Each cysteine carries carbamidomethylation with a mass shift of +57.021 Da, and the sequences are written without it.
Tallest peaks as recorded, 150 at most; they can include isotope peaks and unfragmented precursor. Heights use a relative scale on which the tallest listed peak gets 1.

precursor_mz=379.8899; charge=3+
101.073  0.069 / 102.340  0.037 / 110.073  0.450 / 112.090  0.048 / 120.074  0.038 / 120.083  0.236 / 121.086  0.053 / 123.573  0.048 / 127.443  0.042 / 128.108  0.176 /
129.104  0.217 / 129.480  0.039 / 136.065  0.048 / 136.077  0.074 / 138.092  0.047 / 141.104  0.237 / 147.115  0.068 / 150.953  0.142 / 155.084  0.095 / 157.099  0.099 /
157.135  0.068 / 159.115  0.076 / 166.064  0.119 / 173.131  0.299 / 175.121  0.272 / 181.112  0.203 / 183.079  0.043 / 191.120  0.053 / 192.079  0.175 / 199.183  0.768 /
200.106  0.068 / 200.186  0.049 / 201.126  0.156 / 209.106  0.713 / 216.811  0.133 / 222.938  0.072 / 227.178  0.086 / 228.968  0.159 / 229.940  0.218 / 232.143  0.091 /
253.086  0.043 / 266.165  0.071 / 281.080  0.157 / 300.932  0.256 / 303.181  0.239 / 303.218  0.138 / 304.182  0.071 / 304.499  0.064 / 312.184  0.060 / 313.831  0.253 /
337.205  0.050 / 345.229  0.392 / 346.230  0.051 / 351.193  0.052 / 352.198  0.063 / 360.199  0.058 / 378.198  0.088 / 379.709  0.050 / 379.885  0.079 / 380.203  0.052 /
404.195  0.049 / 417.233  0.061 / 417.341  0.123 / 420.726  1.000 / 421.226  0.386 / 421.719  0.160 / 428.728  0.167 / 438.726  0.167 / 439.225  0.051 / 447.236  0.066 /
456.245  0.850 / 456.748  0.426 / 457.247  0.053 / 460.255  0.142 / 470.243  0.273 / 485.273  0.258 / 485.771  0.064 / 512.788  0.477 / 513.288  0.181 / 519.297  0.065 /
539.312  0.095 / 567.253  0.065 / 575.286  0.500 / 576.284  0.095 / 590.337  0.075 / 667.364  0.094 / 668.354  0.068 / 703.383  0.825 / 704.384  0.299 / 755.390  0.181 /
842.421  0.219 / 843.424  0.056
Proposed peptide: LIAHKDDIGR (firm, 99%)
Mods: none | Theoretical neutral mass: 1136.6302 Da | Backbone bonds with an ion: 9 of 9 | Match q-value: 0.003 | From protein: Glycerol dehydrogenase (RAK27_13715, A0AAW9K559) | Protein's organism: Carnobacterium maltaromaticum | Residues the ladder does not order: none
Fragment assignments:
- y1, 175.121
- y2, 232.143
- y3, 345.229
- y4, 460.255
- y5, 575.286
- y6, 703.383
- y6++, 352.198
- y7++, 420.726
- y8++, 456.245
- y8+++, 304.499
- y9++, 512.788
- b2, 227.178
- y8-H2O++, 447.236
- a2, 199.183
- internal AH-CO, 181.112
- internal AH, 209.106
- internal HK, 266.165
- internal AHK, 337.205
- immonium H, 110.073
- immonium R-NH3, 112.090
- a2 isotope, 200.186
- y3 isotope, 346.230
- y7++ isotope, 421.226
- y8++ isotope, 456.748
- y8++ 2nd isotope, 457.247
- y9++ isotope, 513.288
- y5 isotope, 576.284
- y6 isotope, 704.384

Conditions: The digestion used trypsin. The spectra come from Q Exactive HF-X, and fragmentation was by HCD.